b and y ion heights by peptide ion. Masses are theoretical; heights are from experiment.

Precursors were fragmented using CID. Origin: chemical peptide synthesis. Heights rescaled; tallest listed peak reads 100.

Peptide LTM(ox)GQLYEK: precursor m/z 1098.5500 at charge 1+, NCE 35
362.1744 2 b(3)
419.1959 5 b(4)
439.2187 39 y(3)
547.2545 34 b(5)
552.3028 97 y(4)
660.3385 43 b(6)
680.3614 15 y(5)
737.3828 97 y(6)
823.4019 70 b(7)
884.4182 65 y(7)
952.4445 100 b(8)
985.4659 11 y(8)

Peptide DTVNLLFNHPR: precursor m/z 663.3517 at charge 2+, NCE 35
217.0819 3 b(2)
272.1717 46 y(2)
316.1503 4 b(3)
335.6746 3 y(5)²⁺
392.2166 7 y(6)²⁺
409.2306 25 y(3)
430.1932 13 b(4)
448.7587 3 y(7)²⁺
505.7802 48 y(8)²⁺
523.2736 52 y(4)
543.2773 35 b(5)
555.3143 42 y(9)²⁺
576.2958 7 b(10)²⁺
605.8382 62 y(10)²⁺
656.3614 12 b(6)
670.3420 83 y(5)
783.4260 100 y(6)
803.4298 7 b(7)
896.5101 30 y(7)
917.4727 4 b(8)
1010.5530 33 y(8)
1054.5316 38 b(9)
1109.6215 4 y(9)
1151.5844 6 b(10)

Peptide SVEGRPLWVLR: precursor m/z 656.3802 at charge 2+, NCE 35
187.1077 1 b(2)
265.1401 1 b(5)²⁺
288.2030 3 y(2)
316.1503 1 b(3)
370.2085 2 b(7)²⁺
373.1718 1 b(4)
387.2714 5 y(3)
392.2474 3 y(6)²⁺
463.2481 3 b(8)²⁺
470.2980 2 y(7)²⁺
498.8087 100 y(8)²⁺
512.7823 2 b(9)²⁺
529.2729 20 b(5)
563.3300 4 y(9)²⁺
569.3244 2 b(10)²⁺
573.3508 7 y(4)
612.8642 2 y(10)²⁺
626.3256 5 b(6)
686.4348 2 y(5)
739.4097 4 b(7)
783.4875 65 y(6)
925.4890 10 b(8)
939.5887 1 y(7)
996.6102 4 y(8)
1024.5575 14 b(9)
1125.6527 1 y(9)
1137.6415 26 b(10)
1224.7212 1 y(10)

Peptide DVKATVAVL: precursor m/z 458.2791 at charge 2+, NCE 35
132.1019 4 y(1)
215.1026 4 b(2)
231.1703 7 y(2)
258.1448 1 b(5)²⁺
302.2074 3 y(3)
343.1976 12 b(3)
392.7318 100 b(8)²⁺
401.2758 3 y(4)
414.2347 1 b(4)
502.3235 1 y(5)
515.2824 2 b(5)
573.3607 2 y(6)
614.3508 6 b(6)
685.3879 35 b(7)
701.4556 10 y(7)
784.4564 59 b(8)

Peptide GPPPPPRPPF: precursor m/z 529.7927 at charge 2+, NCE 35
155.0815 2 b(2)
166.0863 1 y(1)
252.1343 8 b(3)
263.1390 1 y(2)
307.1765 1 y(5)²⁺
349.1870 4 b(4)
350.2005 1 b(7)²⁺
355.7029 5 y(6)²⁺
360.1918 3 y(3)
404.2292 4 y(7)²⁺
446.2398 2 b(5)
447.2532 3 b(9)²⁺
452.7556 100 y(8)²⁺
501.2820 2 y(9)²⁺
516.2929 1 y(4)
543.2925 1 b(6)
613.3456 1 y(5)
699.3937 2 b(7)
710.3984 7 y(6)
796.4464 1 b(8)
807.4512 28 y(7)
893.4992 1 b(9)
904.5040 22 y(8)

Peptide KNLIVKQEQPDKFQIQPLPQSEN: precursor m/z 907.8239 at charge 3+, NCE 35
262.1034 1 y(2)
349.1354 1 y(3)
356.2292 1 b(3)
469.3133 1 b(4)
477.1940 1 y(4)
477.2926 1 b(8)²⁺
541.3218 1 b(9)²⁺
568.3817 3 b(5)
574.2467 26 y(5)
647.3617 5 b(11)²⁺
687.3308 1 y(6)
696.4767 2 b(6)
711.4092 3 b(12)²⁺
714.8777 1 y(12)²⁺
772.3912 1 y(13)²⁺
784.3835 19 y(7)
820.9175 8 y(14)²⁺
824.5353 1 b(7)
848.9727 9 b(14)²⁺
884.9468 1 y(15)²⁺
912.4421 1 y(8)
949.4681 1 y(16)²⁺
953.5778 5 b(8)
969.5440 67 b(16)²⁺
1013.4974 1 y(17)²⁺
1018.0704 3 b(17)²⁺
1025.5262 2 y(9)
1074.6124 100 b(18)²⁺
1077.5449 2 y(18)²⁺
1081.6365 9 b(9)
1123.1388 3 b(19)²⁺
1127.0791 3 y(19)²⁺
1153.5848 1 y(10)
1178.6892 2 b(10)
1183.6212 2 y(20)²⁺
1187.1681 11 b(20)²⁺
1230.6841 3 b(21)²⁺
1240.1632 3 y(21)²⁺
1293.7162 3 b(11)
1297.1847 12 y(22)²⁺
1300.6532 1 y(11)
1421.8110 1 b(12)
1428.7482 1 y(12)
1543.7751 1 y(13)
1568.8795 1 b(13)
1640.8279 1 y(14)
1696.9381 1 b(14)
1768.8865 1 y(15)
1810.0221 1 b(15)
1897.9291 1 y(16)
1938.0807 1 b(16)

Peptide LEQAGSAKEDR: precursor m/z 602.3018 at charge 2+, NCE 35
175.1190 14 y(1)
243.1339 7 b(2)
290.1459 39 y(2)
371.1925 23 b(3)
419.1885 28 y(3)
442.2296 2 b(4)
457.7325 11 b(9)²⁺
481.2385 100 y(9)²⁺
515.2460 14 b(10)²⁺
545.7598 2 y(10)²⁺
547.2834 37 y(4)
586.2831 7 b(6)
618.3206 22 y(5)
657.3203 10 b(7)
705.3526 9 y(6)
762.3741 34 y(7)
785.4152 14 b(8)
833.4112 28 y(8)
914.4578 48 b(9)
961.4697 37 y(9)
1029.4847 55 b(10)

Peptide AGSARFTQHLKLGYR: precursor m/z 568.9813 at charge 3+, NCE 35
175.1190 4 y(1)
198.1055 1 y(3)²⁺
216.0979 4 b(3)
222.1217 1 b(5)²⁺
287.1350 1 b(4)
318.6950 2 y(5)²⁺
338.1823 2 y(2)
346.1797 1 b(7)²⁺
375.2371 6 y(6)²⁺
395.2037 23 y(3)
410.2090 1 b(8)²⁺
443.7665 17 y(7)²⁺
478.7385 49 b(9)²⁺
508.2878 57 y(4)
535.2805 49 b(10)²⁺
558.3196 11 y(9)²⁺
590.3045 4 b(6)
599.3280 9 b(11)²⁺
631.8538 4 y(10)²⁺
636.3828 100 y(5)
655.8701 13 b(12)²⁺
684.3807 3 b(13)²⁺
691.3522 7 b(7)
745.4230 2 y(12)²⁺
749.4669 44 y(6)
765.9124 10 b(14)²⁺
788.9390 5 y(13)²⁺
817.4497 6 y(14)²⁺
819.4108 43 b(8)
886.5258 7 y(7)
956.4697 15 b(9)
1014.5844 1 y(8)
1069.5537 4 b(10)
1115.6320 1 y(9)
1262.7004 1 y(10)
1418.8015 1 y(11)

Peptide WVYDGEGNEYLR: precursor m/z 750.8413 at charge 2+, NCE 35
286.1550 18 b(2)
288.2030 3 y(2)
376.1903 1 y(6)²⁺
449.2183 5 b(3)
451.2664 12 y(3)
469.2223 1 y(8)²⁺
526.7358 1 y(9)²⁺
564.2453 10 b(4)
580.3090 5 y(4)
608.2675 19 y(10)²⁺
621.2667 1 b(5)
657.8017 1 y(11)²⁺
694.3519 6 y(5)
751.3734 1 y(6)
807.3308 2 b(7)
880.4159 6 y(7)
921.3737 2 b(8)
937.4374 34 y(8)
1050.4163 4 b(9)
1052.4644 31 y(9)
1213.4796 2 b(10)
1215.5277 100 y(10)
1314.5961 3 y(11)
1326.5637 4 b(11)

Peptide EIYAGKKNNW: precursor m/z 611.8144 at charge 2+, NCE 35
205.0972 2 y(1)
243.1339 10 b(2)
319.1401 4 y(2)
331.6790 1 b(6)²⁺
345.1901 1 y(5)²⁺
373.7008 3 y(6)²⁺
406.1973 6 b(3)
409.2194 10 y(7)²⁺
433.1830 2 y(3)
452.7480 1 b(8)²⁺
477.2344 3 b(4)
490.7511 100 y(8)²⁺
509.7694 22 b(9)²⁺
534.2559 1 b(5)
547.2931 22 y(9)²⁺
561.2780 14 y(4)
662.3508 2 b(6)
689.3729 6 y(5)
746.3944 44 y(6)
790.4457 4 b(7)
817.4315 34 y(7)
904.4887 3 b(8)
980.4948 27 y(8)
1018.5316 4 b(9)
1093.5789 1 y(9)

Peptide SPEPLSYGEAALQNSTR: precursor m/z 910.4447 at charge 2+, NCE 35
276.1666 1 y(2)
314.1347 5 b(3)
363.1987 5 y(3)
411.1874 2 b(4)
477.2416 15 y(4)
495.2542 1 y(9)²⁺
524.2715 6 b(5)
605.2966 24 y(11)²⁺
605.3002 24 y(5)
611.3035 23 b(6)
705.3546 3 y(13)²⁺
718.3842 29 y(6)
753.8810 100 y(14)²⁺
774.3668 14 b(7)
789.4213 35 y(7)
818.4023 11 y(15)²⁺
831.3883 4 b(8)
860.4584 34 y(8)
960.4309 9 b(9)
989.5010 17 y(9)
1031.4680 14 b(10)
1046.5225 82 y(10)
1102.5051 12 b(11)
1209.5858 44 y(11)
1215.5892 14 b(12)
1296.6179 44 y(12)
1343.6478 8 b(13)
1409.7019 4 y(13)
1457.6907 3 b(14)
1506.7546 34 y(14)
1544.7228 1 b(15)
1635.7972 4 y(15)
1645.7704 3 b(16)

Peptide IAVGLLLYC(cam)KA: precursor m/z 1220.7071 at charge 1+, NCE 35
454.3024 38 b(5)
541.2439 77 y(4)
567.3865 76 b(6)
654.3279 56 y(5)
680.4705 70 b(7)
767.4120 32 y(6)
843.5339 47 b(8)
880.4961 5 y(7)
937.5176 61 y(8)
1003.5645 46 b(9)
1036.5859 51 y(9)
1107.6230 15 y(10)
1131.6594 100 b(10)